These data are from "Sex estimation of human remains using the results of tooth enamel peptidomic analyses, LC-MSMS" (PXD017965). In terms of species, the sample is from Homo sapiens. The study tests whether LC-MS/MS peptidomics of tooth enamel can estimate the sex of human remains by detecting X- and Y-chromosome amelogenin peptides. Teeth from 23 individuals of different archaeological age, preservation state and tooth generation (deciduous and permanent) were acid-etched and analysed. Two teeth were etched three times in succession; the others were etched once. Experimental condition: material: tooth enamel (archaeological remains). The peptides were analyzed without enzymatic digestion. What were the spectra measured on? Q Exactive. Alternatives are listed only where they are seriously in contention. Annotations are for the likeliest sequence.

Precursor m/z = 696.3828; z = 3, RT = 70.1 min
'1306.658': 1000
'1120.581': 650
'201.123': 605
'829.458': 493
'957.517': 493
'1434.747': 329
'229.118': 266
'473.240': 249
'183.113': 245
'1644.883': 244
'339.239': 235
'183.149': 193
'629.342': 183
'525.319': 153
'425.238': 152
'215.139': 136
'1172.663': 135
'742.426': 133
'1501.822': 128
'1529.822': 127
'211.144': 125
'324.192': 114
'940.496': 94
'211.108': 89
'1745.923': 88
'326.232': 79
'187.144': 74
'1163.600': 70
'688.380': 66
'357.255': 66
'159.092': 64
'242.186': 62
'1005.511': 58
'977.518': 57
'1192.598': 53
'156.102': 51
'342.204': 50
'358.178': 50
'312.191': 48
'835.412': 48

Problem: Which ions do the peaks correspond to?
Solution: 473.24 y4+, 629.34 y5+, 742.43 y6+, 829.46 y7+, 957.52 y8+, 1120.58 y9+, 1306.66 y10+, 1434.75 y11+, 1644.88 y13+, 229.12 b2+, 342.20 b3+, 358.18 y3-H2O+, 940.50 y8-NH3+, 1529.82 y12-H2O+, 211.11 b2-H2O+, 324.19 b3-H2O+, 425.24 b4-H2O+, 201.12 a2+, 183.15 internal PL-CO, 187.14 internal LT-CO, 211.14 internal PL, 215.14 internal LT, 242.19 internal LK, 312.19 internal LTP, 339.24 internal PLK, 525.32 internal PLKW, 688.38 internal PLKWY, 159.09 Imm-W

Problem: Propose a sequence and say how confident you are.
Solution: EVLTPLKWYQSIRPPYP
Reliability: almost certain

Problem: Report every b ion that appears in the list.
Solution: b2 and b3.

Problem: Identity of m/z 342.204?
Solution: m/z 342.204 corresponds to b3+, i.e. the first 3 residues (EVL), charge 1+.

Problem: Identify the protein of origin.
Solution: Amelogenin, X isoform (AMELX, Q99217), residues 34 to 50.